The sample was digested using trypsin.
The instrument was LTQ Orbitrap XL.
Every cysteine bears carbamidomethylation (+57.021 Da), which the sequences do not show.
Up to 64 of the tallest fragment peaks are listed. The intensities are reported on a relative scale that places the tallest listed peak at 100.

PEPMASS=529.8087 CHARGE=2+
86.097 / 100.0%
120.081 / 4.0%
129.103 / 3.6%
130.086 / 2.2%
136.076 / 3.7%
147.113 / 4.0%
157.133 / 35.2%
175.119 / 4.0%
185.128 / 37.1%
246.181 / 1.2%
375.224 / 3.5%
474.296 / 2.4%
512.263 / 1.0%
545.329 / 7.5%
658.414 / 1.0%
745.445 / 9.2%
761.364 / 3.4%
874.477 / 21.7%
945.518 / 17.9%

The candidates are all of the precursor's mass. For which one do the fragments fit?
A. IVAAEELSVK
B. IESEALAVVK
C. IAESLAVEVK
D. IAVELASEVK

Choose C, IAESLAVEVK. b and y ions matched in the spectrum: 3 for A, 3 for B, 9 for C and 6 for D.

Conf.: secure
Fragment matches:
147.113,y1 +K
246.181,y2 +V
375.224,y3 +E
474.296,y4 +V
545.329,y5 +A
658.414,y6 +L
745.445,y7 +S
945.518,y9 +AE
185.128,b2 +IA
129.103,y1-H2O
130.086,y1-NH3
157.133,a2
86.097,immonium L/I